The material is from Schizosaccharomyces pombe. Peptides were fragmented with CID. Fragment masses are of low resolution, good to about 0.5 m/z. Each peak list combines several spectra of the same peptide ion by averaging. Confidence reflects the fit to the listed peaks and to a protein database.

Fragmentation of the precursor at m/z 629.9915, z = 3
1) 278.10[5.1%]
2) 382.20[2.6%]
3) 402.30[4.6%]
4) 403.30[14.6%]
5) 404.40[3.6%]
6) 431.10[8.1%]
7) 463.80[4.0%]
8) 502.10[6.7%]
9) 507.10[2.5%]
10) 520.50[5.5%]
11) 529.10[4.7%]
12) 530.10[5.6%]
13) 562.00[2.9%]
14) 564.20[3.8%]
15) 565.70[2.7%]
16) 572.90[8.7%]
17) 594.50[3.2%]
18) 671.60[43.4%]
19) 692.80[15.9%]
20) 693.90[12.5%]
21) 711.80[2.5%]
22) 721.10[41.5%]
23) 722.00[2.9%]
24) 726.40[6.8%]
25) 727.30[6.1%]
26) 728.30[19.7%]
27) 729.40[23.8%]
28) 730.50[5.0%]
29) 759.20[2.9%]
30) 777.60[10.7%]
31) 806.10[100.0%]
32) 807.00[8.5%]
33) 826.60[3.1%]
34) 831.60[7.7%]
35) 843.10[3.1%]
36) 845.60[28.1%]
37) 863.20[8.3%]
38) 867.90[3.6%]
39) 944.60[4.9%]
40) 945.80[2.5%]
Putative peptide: YNGLVPHYLTDPSVGAGK (confident)
Formula: C86H130N22O26 | Theoretical neutral mass: 1886.9527 Da | Share of listed intensity explained: 56% | Bonds covered: 8 of 17 | Organism: Schizosaccharomyces pombe | Stretches of unproven order: P6-L9, T10-S13, V14-A16, G17-K18
Assignments: 278.10 is b2; 431.10 is y5 or b4-NH3; 671.60 is y13²⁺; 721.10 is y14²⁺; 729.40 is b13²⁺; 777.60 is y15²⁺; 806.10 is y16²⁺; 831.60 is y9; 843.10 is b16²⁺; 863.20 is y17²⁺